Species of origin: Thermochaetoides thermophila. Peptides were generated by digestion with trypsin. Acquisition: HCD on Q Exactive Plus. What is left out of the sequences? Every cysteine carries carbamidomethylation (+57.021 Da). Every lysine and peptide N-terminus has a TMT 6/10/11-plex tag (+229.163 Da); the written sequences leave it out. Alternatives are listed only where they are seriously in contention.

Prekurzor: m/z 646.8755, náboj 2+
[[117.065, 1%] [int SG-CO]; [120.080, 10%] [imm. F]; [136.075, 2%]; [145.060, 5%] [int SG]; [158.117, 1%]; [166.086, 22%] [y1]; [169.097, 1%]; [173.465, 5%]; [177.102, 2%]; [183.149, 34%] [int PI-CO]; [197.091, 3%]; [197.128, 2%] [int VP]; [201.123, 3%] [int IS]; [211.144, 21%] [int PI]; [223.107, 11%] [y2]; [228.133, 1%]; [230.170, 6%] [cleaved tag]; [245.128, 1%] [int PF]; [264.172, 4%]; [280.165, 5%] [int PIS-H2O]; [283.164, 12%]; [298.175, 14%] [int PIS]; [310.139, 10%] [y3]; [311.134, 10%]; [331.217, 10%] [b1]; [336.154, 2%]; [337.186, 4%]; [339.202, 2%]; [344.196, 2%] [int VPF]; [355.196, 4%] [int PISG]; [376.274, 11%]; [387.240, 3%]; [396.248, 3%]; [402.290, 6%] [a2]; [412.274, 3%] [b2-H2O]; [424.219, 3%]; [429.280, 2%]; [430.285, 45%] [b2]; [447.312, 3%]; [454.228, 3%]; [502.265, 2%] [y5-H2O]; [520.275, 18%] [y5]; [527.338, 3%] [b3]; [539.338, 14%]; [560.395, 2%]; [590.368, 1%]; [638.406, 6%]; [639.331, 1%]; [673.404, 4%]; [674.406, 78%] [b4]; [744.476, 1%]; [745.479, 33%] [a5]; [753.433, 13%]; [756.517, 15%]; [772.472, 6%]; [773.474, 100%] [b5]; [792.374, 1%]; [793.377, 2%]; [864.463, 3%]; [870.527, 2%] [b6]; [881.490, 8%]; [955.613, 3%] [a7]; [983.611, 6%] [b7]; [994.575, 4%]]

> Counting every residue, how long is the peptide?
Length: 10 residues.

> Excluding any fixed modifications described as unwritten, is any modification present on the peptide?
Modifications to report: none.

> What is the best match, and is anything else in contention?
TVPFVPISGF
ID confidence: 0.99

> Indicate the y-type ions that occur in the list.
y1, y2, y3 and y5.

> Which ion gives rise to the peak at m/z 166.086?
Peak m/z 166.086 -> y1: the last residue (F), charge 1+.

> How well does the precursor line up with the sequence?
Calculation gives m/z 646.8762, hence an error of -1.1 ppm.

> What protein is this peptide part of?
Elongation factor 1-alpha (CTHT_0012210, G0S136, Chaetomium thermophilum), residues 186 to 195.